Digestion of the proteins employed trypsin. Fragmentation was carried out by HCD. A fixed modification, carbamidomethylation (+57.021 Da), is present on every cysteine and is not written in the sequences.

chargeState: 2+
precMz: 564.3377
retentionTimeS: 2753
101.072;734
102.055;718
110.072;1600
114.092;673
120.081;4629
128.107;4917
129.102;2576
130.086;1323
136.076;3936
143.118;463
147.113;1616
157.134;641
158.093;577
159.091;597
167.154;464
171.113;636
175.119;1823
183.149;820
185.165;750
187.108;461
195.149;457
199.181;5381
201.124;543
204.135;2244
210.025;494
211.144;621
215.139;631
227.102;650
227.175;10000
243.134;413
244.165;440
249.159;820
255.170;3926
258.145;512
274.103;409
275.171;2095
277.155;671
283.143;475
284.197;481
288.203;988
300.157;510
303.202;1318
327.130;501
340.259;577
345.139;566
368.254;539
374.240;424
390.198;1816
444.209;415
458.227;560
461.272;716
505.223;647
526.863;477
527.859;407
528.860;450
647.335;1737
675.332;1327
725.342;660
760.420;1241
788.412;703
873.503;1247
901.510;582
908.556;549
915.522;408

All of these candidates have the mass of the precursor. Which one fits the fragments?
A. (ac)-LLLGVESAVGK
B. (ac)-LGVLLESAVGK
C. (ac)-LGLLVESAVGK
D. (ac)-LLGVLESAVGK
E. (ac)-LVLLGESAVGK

Option E, (ac)-LVLLGESAVGK. b and y ions with a match: 5 for A, 5 for B, 5 for C, 5 for D and 10 for E.

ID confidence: confident, 99%
Identified fragments: 227.18 a2 | 128.11 a1 | 255.17 b2 | 129.10 y1-H2O | 204.14 y2 | 647.34 y7 | 147.11 y1 | 130.09 y1-NH3 | 303.20 y3 | 873.50 y9 | 760.42 y8 | 102.06 immonium E | 461.27 y5 | 171.11 internal LG | 340.26 a3 | 345.14 internal GESA | 368.25 b3 | 258.15 internal SAV | 300.16 internal LGE | 284.20 internal LLG | 143.12 internal LG-CO | 187.11 y2-NH3 | 374.24 y4 | 274.10 internal GES